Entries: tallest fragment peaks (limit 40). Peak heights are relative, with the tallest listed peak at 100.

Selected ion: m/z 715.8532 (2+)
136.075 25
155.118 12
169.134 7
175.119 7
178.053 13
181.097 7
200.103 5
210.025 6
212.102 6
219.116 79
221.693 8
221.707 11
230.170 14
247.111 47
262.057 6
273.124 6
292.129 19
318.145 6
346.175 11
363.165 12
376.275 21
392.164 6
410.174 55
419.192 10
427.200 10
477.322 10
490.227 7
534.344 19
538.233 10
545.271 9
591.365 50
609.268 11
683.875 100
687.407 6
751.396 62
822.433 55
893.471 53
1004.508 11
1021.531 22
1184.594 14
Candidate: M[+15.9949]VYQAAC[+57.0215]GGTK[+229.1629]
Certainty: 0.99
Modifications: oxidation on M1, carbamidomethylation on C7 and a TMT 6/10/11-plex tag on K11; Precursor error: +1.5 ppm; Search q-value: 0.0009; Neutral mass: 1429.692 Da
Peaks accounted for:
imm Y	136.075
int. QA	200.103
a2	219.116
intact tag	230.170
b2	247.111
int. YQ	292.129
b3-CH4SO	346.175
int. YQA	363.165
y1	376.275
b3-H2O	392.164
b3	410.174
y2	477.322
y3	534.344
b4	538.233
b5-CH4SO	545.271
y4	591.365
b5	609.268
y5	751.396
y6	822.433
y7	893.471
y8-NH3	1004.508
y8	1021.531
y9	1184.594

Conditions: Source organism: Oceanidesulfovibrio marinus. Digestion enzyme: trypsin. These are HCD spectra acquired on Q Exactive Plus.